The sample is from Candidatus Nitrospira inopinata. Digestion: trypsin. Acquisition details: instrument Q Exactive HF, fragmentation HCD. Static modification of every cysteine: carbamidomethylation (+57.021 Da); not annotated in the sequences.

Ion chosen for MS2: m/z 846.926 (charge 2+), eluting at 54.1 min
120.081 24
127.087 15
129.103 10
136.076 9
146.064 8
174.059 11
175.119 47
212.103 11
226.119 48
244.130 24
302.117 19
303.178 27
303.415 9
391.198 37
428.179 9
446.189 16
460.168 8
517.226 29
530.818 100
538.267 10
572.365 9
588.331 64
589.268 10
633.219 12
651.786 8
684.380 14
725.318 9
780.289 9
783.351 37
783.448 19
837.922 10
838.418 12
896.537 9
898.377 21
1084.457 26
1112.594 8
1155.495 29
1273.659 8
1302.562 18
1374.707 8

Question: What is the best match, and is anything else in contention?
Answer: [Acetyl]-MQTDDFIVEQLRR, probability 99%

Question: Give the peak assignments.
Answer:
mz,ion
120.08,immonium F
146.06,a(1)
174.06,b(1)
175.12,y(1)
302.12,b(2)
460.17,int QTDD
530.82,y(8)^2
572.37,y(4)
588.33,y(9)^2
633.22,b(5)
684.38,y(5)-NH3
780.29,b(6)
783.45,y(6)-NH3
837.92,prec-H2O^2
838.42,prec-NH3^2
896.54,y(7)-NH3
1273.66,y(10)-NH3
1374.71,y(11)-NH3

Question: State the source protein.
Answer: DUF465 domain-containing protein (NITINOP_2798, A0A0S4KX20), residues 1 to 13.